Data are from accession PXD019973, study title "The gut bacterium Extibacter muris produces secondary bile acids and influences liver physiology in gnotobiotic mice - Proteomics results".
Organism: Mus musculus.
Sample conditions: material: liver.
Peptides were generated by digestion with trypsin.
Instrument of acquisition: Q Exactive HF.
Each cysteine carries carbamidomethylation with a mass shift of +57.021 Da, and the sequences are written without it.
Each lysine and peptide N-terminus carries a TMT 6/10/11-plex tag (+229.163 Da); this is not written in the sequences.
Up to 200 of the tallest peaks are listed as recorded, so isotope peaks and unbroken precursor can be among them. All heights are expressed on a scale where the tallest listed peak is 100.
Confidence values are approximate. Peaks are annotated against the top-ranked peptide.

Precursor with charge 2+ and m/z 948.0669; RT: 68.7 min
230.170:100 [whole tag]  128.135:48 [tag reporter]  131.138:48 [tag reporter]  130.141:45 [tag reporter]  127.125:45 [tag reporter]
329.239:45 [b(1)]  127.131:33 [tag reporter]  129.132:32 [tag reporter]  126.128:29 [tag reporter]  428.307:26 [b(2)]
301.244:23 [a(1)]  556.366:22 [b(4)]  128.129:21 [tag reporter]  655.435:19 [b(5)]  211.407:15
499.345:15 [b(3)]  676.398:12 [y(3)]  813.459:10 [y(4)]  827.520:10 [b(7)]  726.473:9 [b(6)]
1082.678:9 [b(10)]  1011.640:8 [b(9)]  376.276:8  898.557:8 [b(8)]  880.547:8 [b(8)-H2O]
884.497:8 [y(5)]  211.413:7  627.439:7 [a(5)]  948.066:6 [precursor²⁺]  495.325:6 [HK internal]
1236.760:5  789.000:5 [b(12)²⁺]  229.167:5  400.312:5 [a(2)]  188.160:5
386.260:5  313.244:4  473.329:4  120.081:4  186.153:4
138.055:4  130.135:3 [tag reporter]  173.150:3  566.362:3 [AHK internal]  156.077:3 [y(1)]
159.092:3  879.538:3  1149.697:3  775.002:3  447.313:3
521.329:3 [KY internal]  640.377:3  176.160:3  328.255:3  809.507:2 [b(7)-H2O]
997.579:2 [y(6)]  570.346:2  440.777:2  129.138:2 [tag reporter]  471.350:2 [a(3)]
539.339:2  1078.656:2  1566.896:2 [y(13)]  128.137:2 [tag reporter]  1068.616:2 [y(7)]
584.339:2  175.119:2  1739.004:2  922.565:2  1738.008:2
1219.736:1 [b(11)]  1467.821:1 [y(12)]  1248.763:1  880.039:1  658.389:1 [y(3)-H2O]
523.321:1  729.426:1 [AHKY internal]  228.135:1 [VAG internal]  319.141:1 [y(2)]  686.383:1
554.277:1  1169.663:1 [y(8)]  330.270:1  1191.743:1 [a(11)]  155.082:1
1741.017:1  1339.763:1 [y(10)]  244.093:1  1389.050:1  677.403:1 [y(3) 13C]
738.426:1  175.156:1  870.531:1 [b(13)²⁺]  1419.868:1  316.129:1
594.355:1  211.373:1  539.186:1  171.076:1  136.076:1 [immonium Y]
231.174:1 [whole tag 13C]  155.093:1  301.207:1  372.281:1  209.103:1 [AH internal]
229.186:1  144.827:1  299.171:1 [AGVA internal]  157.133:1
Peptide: VVAGVATALAHKYH (99%)
PTMs: only the fixed ones; Elemental formula: C82[13C]8H145N21[15N]2O21; Precursor mass error: -0.1 ppm; Intensity explained: 83%; Cleavages seen: 13 of 13; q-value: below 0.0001